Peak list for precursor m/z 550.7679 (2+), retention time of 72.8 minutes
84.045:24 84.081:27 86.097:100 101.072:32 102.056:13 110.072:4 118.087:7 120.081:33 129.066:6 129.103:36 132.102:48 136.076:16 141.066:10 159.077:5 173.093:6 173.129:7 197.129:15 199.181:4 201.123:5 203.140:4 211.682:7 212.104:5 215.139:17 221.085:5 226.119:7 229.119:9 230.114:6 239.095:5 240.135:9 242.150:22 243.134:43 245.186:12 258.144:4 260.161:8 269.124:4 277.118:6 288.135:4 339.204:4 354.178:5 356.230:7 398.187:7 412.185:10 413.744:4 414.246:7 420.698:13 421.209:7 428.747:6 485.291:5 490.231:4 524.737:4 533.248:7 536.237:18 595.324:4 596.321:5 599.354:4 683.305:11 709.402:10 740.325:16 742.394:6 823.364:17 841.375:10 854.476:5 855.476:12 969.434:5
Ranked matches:
- KEYDFGTQL (confidence 0.99)
Elemental formula: C50H73N11O17; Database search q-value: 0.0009; Protein: E3 ubiquitin-protein ligase RNF220 (RNF220, Q5VTB9); Taxon: Homo sapiens; Observed mass: 1099.521 Da; Residues the ladder does not order: K1-E2
Marked peaks: 132.102 = y1, 260.161 = y2, 258.144 = b2, 421.209 = b3, 536.237 = b4, 683.305 = b5, 740.325 = b6, 841.375 = b7, 969.434 = b8, 242.150 = y2-18, 243.134 = y2-17, 240.135 = b2-18, 823.364 = b7-18, 412.185 = b7-18^2, 141.066 = internal-GT-18, 159.077 = internal-GT, 212.104 = internal-TQ-18, 230.114 = internal-TQ, 84.045 = imm E-18, 84.081 = imm K-17, 86.097 = imm L/I, 101.072 = imm Q, 102.056 = imm E, 120.081 = imm F, 136.076 = imm Y

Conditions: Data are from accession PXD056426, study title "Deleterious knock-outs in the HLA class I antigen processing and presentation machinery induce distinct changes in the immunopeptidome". Organism: Homo sapiens. Sample conditions: strain: HAP1; material: cultured cells; extract: HLA class I immunopeptides (W6/32 immunoprecipitation). Enzyme: none (no digestion step). Fragment spectra were generated by HCD and measured on Q Exactive HF.